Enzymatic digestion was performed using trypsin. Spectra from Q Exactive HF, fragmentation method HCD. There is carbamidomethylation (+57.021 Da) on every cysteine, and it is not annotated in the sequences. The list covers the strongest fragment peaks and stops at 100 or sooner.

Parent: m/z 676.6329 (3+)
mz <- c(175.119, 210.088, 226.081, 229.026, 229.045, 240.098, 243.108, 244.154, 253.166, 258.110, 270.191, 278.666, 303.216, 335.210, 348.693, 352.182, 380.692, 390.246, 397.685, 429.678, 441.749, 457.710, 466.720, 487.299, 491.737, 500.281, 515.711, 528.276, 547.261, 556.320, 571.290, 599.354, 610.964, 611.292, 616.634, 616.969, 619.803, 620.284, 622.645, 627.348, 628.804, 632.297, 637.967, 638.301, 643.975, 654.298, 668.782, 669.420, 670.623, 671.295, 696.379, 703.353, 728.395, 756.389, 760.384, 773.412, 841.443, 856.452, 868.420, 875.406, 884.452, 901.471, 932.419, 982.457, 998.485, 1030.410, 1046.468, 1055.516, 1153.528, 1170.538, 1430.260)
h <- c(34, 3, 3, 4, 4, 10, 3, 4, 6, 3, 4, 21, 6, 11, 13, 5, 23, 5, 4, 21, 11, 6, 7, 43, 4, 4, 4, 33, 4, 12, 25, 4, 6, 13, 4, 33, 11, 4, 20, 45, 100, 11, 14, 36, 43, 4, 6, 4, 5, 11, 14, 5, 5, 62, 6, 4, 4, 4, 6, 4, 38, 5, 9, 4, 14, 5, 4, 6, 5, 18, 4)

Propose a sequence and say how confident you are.
LREEVEQNGDGM(ox)S(ph)PSKR (confidence 0.99)

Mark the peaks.
175.12 = y1, 240.10 = internal-EQ-H2O, 243.11 = internal-QN, 244.15 = y4++, 253.17 = b2-NH3, 258.11 = internal-EQ, 270.19 = b2, 278.67 = y5-H3PO4++, 303.22 = y2, 352.18 = y6-H3PO4++, 380.69 = y7-H3PO4++, 390.25 = y3, 397.69 = y7-CH4SO++, 429.68 = y7++, 466.72 = y9-H3PO4++, 487.30 = y4, 500.28 = a4, 515.71 = y9++, 528.28 = b4, 556.32 = y5-H3PO4, 599.35 = a5, 627.35 = b5, 643.98 = p-H3PO4+++, 654.30 = y5, 670.62 = p-H2O+++, 703.35 = y6-H3PO4, 728.40 = a6, 756.39 = b6, 760.38 = y7-H3PO4, 856.45 = a7, 875.41 = y8-H3PO4, 884.45 = b7, 932.42 = y9-H3PO4, 998.49 = b8, 1030.41 = y9, 1046.47 = y10-H3PO4, 1055.52 = b9, 1153.53 = b10-NH3, 1170.54 = b10

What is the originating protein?
WD_REPEATS_REGION domain-containing protein (CELE_K05C4.5, Q9XUU8), residues 626 to 642.

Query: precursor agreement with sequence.
Calc. m/z 676.6333, error -0.5 ppm.